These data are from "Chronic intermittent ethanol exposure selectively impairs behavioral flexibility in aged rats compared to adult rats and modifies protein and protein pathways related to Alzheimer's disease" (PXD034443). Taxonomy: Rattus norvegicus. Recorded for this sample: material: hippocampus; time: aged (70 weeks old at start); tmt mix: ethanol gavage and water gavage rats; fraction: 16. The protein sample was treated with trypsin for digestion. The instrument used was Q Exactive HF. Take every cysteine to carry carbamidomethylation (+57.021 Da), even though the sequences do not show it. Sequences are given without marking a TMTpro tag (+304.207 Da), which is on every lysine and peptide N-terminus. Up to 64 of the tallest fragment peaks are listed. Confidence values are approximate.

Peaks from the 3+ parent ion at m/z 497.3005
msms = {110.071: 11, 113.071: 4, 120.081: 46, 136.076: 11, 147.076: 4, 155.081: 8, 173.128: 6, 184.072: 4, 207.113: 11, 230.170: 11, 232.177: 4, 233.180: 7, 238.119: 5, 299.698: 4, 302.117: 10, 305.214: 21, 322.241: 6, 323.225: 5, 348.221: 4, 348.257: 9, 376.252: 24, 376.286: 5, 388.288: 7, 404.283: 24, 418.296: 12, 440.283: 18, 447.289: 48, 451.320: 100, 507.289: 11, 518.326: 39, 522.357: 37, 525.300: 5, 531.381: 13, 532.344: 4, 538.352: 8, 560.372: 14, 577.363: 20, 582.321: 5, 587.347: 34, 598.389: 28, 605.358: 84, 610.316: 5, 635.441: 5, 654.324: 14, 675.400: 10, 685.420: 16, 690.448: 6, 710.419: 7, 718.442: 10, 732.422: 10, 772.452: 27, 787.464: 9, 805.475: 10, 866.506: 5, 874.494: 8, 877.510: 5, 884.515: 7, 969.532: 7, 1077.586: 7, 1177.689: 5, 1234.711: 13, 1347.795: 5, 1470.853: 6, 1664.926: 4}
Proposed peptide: VNSLSSFK - firm
Modifications: only the fixed ones | Elemental formula: C55[13C]14H114N12[15N]4O19 | Monoisotopic mass: 1488.8797 Da | Share of listed intensity explained: 53% | Cleavages seen: 7 of 7 | Taxon: Rattus norvegicus
Ions assigned: 451.320 is y_1, 605.358 is b_3, 120.081 is Imm-F, 518.326 is b_2, 587.347 is b_3-H2O, 598.389 is y_2, 772.452 is y_4, 404.283 is b_1, 305.214 is cleaved tag, 577.363 is a_3, 685.420 is y_3, 718.442 is b_4, 805.475 is b_5, 787.464 is b_5-H2O, 874.494 is b_6-H2O, 690.448 is a_4, 376.286 is a_1, 299.698 is y_2²⁺